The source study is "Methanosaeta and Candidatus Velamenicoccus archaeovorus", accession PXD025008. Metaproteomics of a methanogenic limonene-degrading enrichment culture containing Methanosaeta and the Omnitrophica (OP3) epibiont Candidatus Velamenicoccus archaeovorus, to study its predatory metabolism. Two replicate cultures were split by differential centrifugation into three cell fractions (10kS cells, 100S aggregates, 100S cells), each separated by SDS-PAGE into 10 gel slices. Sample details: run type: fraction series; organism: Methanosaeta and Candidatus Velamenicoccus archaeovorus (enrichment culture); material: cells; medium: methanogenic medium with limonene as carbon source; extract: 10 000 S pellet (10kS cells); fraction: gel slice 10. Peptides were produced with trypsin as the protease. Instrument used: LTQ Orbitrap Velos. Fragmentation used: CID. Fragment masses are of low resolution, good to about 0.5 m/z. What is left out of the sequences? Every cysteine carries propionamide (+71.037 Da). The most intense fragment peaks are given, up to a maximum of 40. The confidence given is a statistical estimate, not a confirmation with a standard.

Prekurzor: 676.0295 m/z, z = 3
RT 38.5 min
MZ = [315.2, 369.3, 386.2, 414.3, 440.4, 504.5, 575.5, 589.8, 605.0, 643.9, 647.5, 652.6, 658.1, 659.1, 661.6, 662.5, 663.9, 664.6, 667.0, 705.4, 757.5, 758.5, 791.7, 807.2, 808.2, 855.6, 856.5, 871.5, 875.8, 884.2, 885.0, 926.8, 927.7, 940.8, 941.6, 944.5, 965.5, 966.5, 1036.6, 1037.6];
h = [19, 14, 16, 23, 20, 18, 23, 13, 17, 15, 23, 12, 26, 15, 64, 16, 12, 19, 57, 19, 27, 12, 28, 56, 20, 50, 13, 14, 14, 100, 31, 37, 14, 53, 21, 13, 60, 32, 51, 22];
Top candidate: RQEPPRDEISIPYQGIK (prob. 0.99)
Intensity explained: 43%; Neutral mass: 2025.067 Da; Order not shown by the fragments: R1-Q2, P4-D7, E8-S10, P12-Y13
Labelled peaks: 884.2 = b(15)++; 661.6 = b(11)++; 807.2 = y(14)++; 940.8 = b(16)++; 855.6 = b(14)++; 791.7 = b(13)++; 414.3 = b(3); 440.4 = b(7)++; 705.4 = y(6); 605.0 = b(10)++; 386.2 = a(3); 871.5 = y(15)++; 589.8 = b(15)+++